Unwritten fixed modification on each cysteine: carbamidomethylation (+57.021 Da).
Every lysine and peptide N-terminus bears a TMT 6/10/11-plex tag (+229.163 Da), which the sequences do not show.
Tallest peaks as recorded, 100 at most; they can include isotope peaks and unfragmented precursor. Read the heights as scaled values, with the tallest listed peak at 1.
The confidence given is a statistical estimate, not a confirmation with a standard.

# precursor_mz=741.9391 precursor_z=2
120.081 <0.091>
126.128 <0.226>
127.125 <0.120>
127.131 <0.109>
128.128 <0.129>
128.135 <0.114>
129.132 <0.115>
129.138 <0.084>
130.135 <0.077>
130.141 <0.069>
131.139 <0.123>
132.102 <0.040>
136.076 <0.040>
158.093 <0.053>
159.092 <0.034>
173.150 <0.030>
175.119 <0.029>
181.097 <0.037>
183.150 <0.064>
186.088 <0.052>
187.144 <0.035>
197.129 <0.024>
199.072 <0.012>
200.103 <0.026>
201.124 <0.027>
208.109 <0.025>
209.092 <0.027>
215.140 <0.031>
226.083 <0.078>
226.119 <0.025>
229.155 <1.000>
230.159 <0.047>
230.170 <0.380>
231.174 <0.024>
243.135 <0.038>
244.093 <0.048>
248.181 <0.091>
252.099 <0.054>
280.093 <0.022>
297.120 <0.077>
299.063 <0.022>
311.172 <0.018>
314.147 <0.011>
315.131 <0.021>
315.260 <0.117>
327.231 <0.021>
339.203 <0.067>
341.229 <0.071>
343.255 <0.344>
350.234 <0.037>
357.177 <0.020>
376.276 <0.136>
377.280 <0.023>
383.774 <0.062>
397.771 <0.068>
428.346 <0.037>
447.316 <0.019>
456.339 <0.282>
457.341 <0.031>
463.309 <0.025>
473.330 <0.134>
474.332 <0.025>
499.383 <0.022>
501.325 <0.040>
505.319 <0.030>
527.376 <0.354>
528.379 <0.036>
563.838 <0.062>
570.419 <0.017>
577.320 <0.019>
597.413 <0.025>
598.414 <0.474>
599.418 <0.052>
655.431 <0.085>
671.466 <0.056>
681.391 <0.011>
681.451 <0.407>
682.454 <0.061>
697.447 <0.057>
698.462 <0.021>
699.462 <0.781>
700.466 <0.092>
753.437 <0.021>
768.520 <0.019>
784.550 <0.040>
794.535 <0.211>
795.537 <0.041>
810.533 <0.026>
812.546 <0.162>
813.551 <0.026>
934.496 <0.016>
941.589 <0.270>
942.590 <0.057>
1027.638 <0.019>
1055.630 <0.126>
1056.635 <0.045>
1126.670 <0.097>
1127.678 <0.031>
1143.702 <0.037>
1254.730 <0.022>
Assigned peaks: 132.102 (y1 +I); 229.155 (y2 +P); 343.255 (b1 +I); 456.339 (b2 +I); 527.376 (b3 +A); 598.414 (b4 +A); 699.462 (b5 +T); 812.546 (b6 +I); 941.589 (b7 +E); 1055.630 (b8 +N); 1126.670 (b9 +A); 1254.730 (b10 +Q); 339.203 (y3-H2O); 681.451 (b5-H2O); 794.535 (b6-H2O); 315.260 (a1); 428.346 (a2); 499.383 (a3); 570.419 (a4); 671.466 (a5); 784.550 (a6); 1027.638 (a8); 158.093 (int. NA-CO); 186.088 (int. NA); 187.144 (int. TI-CO); 197.129 (int. TI-H2O); 200.103 (int. AQ); 215.140 (int. TI); 226.083 (int. EN-H2O); 226.119 (int. QP); 243.135 (int. IE); 244.093 (int. EN); 297.120 (int. ENA-H2O); 314.147 (int. NAQ); 315.131 (int. ENA); 357.177 (int. IEN); 230.170 (tag ion); 126.128 (tag reporter); 127.125 (tag reporter); 127.131 (tag reporter); 128.128 (tag reporter); 128.135 (tag reporter); 129.132 (tag reporter); 129.138 (tag reporter); 130.135 (tag reporter); 130.141 (tag reporter); 131.139 (tag reporter); 230.159 (y2 isotope); 231.174 (tag ion isotope); 457.341 (b2 isotope); 528.379 (b3 isotope); 599.418 (b4 isotope); 682.454 (b5-H2O isotope); 700.466 (b5 isotope); 795.537 (b6-H2O isotope); 813.551 (b6 isotope); 942.590 (b7 isotope); 1056.635 (b8 isotope); 1127.678 (b9 isotope)
Sequence: IIAATIENAQPI [99%]
Error: -1.3 ppm
Share of listed intensity explained: 82%
Species: Homo sapiens
Precursor neutral mass: 1481.864 Da
Specificity: one end was not made by the enzyme
Order not shown by the fragments: none

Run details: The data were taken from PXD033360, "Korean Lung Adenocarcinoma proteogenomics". In terms of species, the sample is from Homo sapiens. Experimental condition: material: lung tissue; clinical group: never-smoker lung adenocarcinoma without EGFR or ALK alteration; extract: tryptic peptides, high-pH reversed-phase fraction, global proteome; fraction: 8. The proteins had been digested by trypsin. Peptides were fragmented with HCD and the spectra were recorded on Q Exactive.